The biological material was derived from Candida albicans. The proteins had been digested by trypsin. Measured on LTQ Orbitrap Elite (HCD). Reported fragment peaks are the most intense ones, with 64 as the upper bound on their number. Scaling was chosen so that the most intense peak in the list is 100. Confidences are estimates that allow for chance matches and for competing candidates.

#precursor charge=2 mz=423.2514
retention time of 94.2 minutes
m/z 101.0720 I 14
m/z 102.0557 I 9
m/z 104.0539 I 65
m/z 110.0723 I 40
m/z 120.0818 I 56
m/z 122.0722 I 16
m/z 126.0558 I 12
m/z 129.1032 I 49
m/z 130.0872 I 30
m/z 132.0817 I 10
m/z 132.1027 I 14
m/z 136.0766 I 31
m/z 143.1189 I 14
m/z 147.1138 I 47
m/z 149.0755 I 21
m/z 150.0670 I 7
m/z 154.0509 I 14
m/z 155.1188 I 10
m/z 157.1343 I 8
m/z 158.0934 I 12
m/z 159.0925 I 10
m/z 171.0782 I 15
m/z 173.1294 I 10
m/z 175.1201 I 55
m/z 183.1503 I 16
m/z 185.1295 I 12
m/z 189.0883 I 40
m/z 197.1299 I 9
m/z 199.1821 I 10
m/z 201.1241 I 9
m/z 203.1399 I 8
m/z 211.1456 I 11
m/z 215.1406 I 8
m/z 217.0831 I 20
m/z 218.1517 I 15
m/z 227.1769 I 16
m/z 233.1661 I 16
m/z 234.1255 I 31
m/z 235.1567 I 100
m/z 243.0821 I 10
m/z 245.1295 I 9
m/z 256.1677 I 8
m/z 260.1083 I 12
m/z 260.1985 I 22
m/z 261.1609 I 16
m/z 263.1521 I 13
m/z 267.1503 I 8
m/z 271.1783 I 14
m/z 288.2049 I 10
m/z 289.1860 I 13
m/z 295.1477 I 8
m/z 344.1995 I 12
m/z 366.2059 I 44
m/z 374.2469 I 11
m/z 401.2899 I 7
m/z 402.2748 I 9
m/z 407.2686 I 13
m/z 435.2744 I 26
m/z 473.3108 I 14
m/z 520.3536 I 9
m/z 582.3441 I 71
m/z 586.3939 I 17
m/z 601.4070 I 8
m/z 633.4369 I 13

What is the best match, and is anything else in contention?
{"MQLALAAK": "near certain"}

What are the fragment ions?
101.0720 (Imm-Q); 104.0539 (Imm-M); 129.1032 (y1-H2O); 130.0872 (y1-NH3); 147.1138 (y1); 201.1241 (y2-NH3); 218.1517 (y2); 243.0821 (b2-NH3); 260.1083 (b2); 271.1783 (y3-H2O); 289.1860 (y3); 402.2748 (y4); 473.3108 (y5); 586.3939 (y6)

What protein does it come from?
ATP synthase subunit 9, mitochondrial (ATP9, Q9B8D5), residues 1 to 8.

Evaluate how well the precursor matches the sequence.
Expected m/z 423.2493; deviation +4.9 ppm.

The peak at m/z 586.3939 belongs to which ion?
m/z 586.3939 represents y6, namely the last 6 residues (LALAAK), charge 1+.